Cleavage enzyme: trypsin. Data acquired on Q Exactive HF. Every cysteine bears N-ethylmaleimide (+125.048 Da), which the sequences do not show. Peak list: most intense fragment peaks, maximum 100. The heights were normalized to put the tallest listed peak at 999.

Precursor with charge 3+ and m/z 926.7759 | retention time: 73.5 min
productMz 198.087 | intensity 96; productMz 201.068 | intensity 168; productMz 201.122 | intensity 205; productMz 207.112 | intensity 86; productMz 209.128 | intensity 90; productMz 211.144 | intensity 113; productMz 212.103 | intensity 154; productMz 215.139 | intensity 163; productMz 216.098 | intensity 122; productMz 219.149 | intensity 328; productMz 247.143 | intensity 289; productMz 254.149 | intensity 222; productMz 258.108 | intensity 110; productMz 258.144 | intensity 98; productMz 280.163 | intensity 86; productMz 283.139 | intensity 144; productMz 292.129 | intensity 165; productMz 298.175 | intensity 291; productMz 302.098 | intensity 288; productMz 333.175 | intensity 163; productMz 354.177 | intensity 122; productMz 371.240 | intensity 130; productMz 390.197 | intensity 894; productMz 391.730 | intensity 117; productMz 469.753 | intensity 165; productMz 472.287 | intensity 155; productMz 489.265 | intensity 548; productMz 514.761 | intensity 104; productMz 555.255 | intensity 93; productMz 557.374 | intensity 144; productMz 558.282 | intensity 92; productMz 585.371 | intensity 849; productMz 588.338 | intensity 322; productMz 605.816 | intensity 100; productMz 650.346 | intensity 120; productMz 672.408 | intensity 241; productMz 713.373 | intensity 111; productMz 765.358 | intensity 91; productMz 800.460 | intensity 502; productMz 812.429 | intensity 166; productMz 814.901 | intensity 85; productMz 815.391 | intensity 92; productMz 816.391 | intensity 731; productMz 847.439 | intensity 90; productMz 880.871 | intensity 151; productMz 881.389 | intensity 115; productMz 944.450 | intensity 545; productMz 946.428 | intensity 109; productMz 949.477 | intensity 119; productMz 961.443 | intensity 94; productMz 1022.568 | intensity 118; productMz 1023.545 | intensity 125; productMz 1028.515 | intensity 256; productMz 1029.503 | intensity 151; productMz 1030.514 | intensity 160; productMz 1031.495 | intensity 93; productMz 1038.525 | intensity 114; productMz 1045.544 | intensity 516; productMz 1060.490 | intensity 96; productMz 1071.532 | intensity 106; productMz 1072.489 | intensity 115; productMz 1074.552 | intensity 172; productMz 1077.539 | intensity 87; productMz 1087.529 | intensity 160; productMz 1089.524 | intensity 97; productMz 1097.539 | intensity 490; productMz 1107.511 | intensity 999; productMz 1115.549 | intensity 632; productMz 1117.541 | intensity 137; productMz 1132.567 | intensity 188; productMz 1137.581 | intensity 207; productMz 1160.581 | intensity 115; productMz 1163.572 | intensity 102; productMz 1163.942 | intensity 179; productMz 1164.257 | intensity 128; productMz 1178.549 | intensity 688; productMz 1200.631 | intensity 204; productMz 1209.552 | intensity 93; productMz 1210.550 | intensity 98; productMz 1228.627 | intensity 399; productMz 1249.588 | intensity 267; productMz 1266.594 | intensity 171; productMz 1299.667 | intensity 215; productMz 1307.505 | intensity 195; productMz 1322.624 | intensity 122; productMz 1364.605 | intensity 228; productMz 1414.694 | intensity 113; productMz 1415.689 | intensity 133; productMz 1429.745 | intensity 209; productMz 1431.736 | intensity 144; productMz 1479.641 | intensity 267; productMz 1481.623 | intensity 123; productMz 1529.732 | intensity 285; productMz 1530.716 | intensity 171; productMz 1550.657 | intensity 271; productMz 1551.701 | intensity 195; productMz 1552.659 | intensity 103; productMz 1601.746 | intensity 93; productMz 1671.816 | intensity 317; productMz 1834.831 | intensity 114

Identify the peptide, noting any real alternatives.
RTLTISQCSLADDAAYQCVVGGEK
Estimated confidence: confident

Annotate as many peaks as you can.
1107.511 (y9) | 390.197 (y4) | 585.371 (b5) | 816.391 (y7) | 1178.549 (y10) | 1115.549 (b9) | 489.265 (y5) | 944.450 (y8) | 800.460 (b7) | 1097.539 (b9-H2O) | 1228.627 (b10) | 588.338 (y6) | 1671.816 (b15) | 302.098 (int. ADD) | 1529.732 (b13) | 1550.657 (y14) | 1479.641 (y13) | 1249.588 (y11) | 1028.515 (b8) | 672.408 (b6) | 1364.605 (y12) | 1299.667 (b11) | 201.122 (int. IS) | 1200.631 (a10) | 292.129 (int. YQ) | 333.175 (y3) | 215.139 (int. TL) | 472.287 (b4) | 557.374 (a5) | 1415.689 (b12 13C) | 371.240 (b3) | 216.098 (int. SQ) | 650.346 (b11++) | 391.730 (b7-H2O++) | 1414.694 (b12) | 258.108 (int. DAA) | 514.761 (b8++) | 605.816 (b10-H2O++) | 258.144 (y2-H2O) | 198.087 (int. SQ-H2O) | 555.255 (int. QCVV) | 558.282 (b9++) | 765.358 (b13++)

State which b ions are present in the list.
b3, b4, b5, b6, b7, b8, b9, b10, b11, b12, b13 and b15.